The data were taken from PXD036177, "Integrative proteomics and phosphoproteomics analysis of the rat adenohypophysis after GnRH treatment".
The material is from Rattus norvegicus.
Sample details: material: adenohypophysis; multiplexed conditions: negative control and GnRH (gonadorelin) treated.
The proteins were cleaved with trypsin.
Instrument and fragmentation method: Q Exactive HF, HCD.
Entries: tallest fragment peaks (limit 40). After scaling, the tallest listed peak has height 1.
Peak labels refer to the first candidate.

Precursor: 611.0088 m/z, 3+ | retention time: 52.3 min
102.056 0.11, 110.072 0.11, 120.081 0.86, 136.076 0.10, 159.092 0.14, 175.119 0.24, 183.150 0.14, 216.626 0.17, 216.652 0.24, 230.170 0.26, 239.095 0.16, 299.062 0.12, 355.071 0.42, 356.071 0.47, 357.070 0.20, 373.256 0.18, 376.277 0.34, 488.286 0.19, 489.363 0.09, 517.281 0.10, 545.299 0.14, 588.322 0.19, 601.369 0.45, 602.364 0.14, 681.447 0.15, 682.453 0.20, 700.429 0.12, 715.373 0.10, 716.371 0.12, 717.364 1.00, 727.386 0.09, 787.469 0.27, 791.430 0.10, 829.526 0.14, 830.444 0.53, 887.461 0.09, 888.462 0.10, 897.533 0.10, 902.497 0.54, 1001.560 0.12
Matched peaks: 102.056 (E immonium); 175.119 (y1); 230.170 (cleaved tag); 373.256 (y3); 488.286 (y4); 517.281 (b3); 588.322 (b4); 601.369 (y5); 700.429 (y6); 717.364 (b5); 787.469 (y7); 830.444 (b6); 902.497 (y8); 1001.560 (y9)
Best hit: [TMT6plex]-TEGAELVDSVLDVVR
Assignment confidence: confident
Monoisotopic mass: 1829.9937 Da
Precursor mass error: +5.9 ppm
Matched intensity: 46%
Backbone bonds with an ion: 11 of 14
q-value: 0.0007
Termini: one end was not made by the enzyme